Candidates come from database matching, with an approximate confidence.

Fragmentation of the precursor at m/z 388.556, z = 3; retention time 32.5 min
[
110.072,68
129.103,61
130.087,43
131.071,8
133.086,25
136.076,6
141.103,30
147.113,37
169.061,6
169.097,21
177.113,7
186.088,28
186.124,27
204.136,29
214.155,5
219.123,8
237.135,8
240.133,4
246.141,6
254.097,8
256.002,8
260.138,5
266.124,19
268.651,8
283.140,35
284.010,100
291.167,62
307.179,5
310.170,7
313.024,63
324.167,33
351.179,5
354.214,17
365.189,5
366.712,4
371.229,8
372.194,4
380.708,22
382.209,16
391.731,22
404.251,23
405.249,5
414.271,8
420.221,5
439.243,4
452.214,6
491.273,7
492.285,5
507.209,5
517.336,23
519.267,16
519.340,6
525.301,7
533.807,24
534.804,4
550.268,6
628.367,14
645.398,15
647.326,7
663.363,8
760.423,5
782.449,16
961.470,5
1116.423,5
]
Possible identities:
1. PANVHQLISGK [99%]
Elemental formula: C51H86N16O15
Theoretical neutral mass: 1162.6459 Da
Bonds covered: 10 of 10
Protein match: 1-acylglycerol-3-phosphate O-acyltransferase PNPLA3 (PNPLA3, Q9NST1)
Organism: Homo sapiens
Measured neutral mass: 1162.646 Da
Peak labels: 147.113 (y1 +K); 204.136 (y2 +G); 291.167 (y3 +S); 404.251 (y4 +I); 517.336 (y5 +L); 645.398 (y6 +Q); 782.449 (y7 +H); 391.731 (y7++); 533.807 (y10++ +ANV); 169.097 (b2 +PA); 283.140 (b3 +N); 382.209 (b4 +V); 519.267 (b5 +H); 260.138 (b5++); 647.326 (b6 +Q); 324.167 (b6++); 760.423 (b7 +L); 380.708 (b7++); 129.103 (y1-H2O); 130.087 (y1-NH3); 186.124 (y2-H2O); 628.367 (y6-NH3); 372.194 (b7-NH3++); 141.103 (a2); 354.214 (a4); 491.273 (a5); 186.088 (int AN); 237.135 (int VH); 266.124 (int HQ); 351.179 (int NVH); 371.229 (int LISG); 110.072 (imm. H)

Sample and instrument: Material from Homo sapiens was analysed. The fragmentation method was HCD.